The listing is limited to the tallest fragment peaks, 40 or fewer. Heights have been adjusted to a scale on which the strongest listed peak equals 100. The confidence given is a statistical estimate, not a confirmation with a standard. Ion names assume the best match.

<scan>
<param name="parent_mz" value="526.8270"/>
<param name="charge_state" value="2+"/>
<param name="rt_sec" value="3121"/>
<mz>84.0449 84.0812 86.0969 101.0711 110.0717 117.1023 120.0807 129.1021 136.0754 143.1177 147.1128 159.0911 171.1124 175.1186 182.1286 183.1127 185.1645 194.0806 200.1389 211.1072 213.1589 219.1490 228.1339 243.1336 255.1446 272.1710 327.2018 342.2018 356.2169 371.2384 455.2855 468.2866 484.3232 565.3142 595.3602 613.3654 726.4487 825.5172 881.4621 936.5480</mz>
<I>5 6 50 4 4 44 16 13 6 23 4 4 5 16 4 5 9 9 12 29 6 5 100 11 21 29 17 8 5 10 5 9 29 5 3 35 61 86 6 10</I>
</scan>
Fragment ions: y1 +R (175.1186); y2 +P (272.1710); y3 +V (371.2384); y4 +L (484.3232); y5 +E (613.3654); y6 +L (726.4487); y7 +V (825.5172); b2 +VQ (228.1339); b3 +V (327.2018); y2-NH3 (255.1446); y5-H2O (595.3602); y8-NH3 (936.5480); y8-H2O^2 (468.2866); b2-NH3 (211.1072); a2 (200.1389); int VL-CO (185.1645); int VL (213.1589); int LE (243.1336); int VLE (342.2018); int LEL (356.2169); int VLEL (455.2855); Imm-E-H2O (84.0449); Imm-L/I (86.0969); Imm-Q (101.0711)
Proposed sequence: VQVLELVPR [0.99]
Formula: C48H85N13O13
Calculated mass: 1051.6390 Da
Mass error: +0.4 ppm
Intensity explained: 78%
Bonds covered: 7 of 8
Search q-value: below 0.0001
From protein: Beta-adaptin appendage C-terminal subdomain domain-containing protein (AP4beta, B7G374)
Species: Phaeodactylum tricornutum
Order not fixed by the main ion series: V1-Q2

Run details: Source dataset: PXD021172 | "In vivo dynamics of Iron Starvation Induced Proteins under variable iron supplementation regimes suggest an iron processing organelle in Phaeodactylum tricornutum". Organism: Phaeodactylum tricornutum. Enzyme: trypsin. Instrument: Q Exactive Plus.